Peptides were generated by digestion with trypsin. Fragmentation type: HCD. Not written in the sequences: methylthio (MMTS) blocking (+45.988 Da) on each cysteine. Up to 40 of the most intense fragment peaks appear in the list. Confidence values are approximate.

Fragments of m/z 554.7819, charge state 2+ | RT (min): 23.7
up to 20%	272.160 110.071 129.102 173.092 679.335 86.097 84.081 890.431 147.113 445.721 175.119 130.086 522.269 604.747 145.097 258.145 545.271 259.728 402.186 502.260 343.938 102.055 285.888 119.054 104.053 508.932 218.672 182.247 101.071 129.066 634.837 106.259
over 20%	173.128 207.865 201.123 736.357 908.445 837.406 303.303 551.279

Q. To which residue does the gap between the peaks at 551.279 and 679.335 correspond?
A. The peaks are 128.056 apart, matching glutamine (Q) with residue mass 128.059.

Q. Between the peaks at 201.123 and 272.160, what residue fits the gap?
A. The match is alanine (A): gap 71.037, residue mass 71.037.

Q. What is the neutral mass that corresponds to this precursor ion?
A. The expression (m/z − 1.00728) × 2 evaluates to 1107.549 Da.

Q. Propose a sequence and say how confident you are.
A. SLATGQSTTSR
Certainty: almost certain, 99%

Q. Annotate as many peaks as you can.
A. y1 175.119, y5 551.279, y6 679.335, y7 736.357, y8 837.406, y9 908.445, b2 201.123, b3 272.160, y9-18 890.431, y9-18(2+) 445.721, y10-18(2+) 502.260, a2 173.128, int(AT-28) 145.097, int(AT) 173.092, imm. L/I 86.097, imm. Q 101.071

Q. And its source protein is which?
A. Proline-rich protein 12 (Prr12, E9PYL2), residues 1769 to 1779.

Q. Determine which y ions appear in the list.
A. y1, y5, y6, y7, y8 and y9.

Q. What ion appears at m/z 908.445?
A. The ion y9 accounts for m/z 908.445: the last 9 residues (ATGQSTTSR), charge 1+.